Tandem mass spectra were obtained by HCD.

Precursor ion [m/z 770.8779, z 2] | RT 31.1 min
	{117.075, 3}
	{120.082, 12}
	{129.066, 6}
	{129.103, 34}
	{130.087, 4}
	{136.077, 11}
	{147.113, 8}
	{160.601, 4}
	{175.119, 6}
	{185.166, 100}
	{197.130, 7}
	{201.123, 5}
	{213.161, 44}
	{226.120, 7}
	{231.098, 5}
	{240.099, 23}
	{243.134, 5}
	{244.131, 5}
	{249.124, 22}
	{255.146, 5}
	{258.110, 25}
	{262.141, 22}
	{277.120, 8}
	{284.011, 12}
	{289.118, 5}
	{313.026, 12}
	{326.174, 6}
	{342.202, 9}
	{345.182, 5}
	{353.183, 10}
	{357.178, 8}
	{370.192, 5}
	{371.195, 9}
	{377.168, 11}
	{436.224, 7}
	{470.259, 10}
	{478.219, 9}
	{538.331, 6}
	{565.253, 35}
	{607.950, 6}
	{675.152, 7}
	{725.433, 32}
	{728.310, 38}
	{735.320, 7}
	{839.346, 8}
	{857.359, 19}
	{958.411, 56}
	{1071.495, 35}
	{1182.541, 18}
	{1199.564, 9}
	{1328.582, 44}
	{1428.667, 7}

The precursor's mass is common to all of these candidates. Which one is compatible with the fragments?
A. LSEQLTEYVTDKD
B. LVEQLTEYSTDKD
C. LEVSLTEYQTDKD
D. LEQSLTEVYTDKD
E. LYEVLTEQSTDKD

Best fit: B

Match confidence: secure, 99%
Ions assigned: 262.141 y2 +KD, 377.168 y3 +D, 478.219 y4 +T, 565.253 y5 +S, 728.310 y6 +Y, 857.359 y7 +E, 958.411 y8 +T, 1071.495 y9 +L, 1199.564 y10 +Q, 1328.582 y11 +E, 213.161 b2 +LV, 342.202 b3 +E, 470.259 b4 +Q, 244.131 y2-H2O, 839.346 y7-H2O, 185.166 a2, 231.098 internal TE, 240.099 internal EQ-H2O, 258.110 internal EQ, 345.182 internal TDK, 353.183 internal EQL-H2O, 357.178 internal VEQ, 371.195 internal EQL, 136.077 immonium Y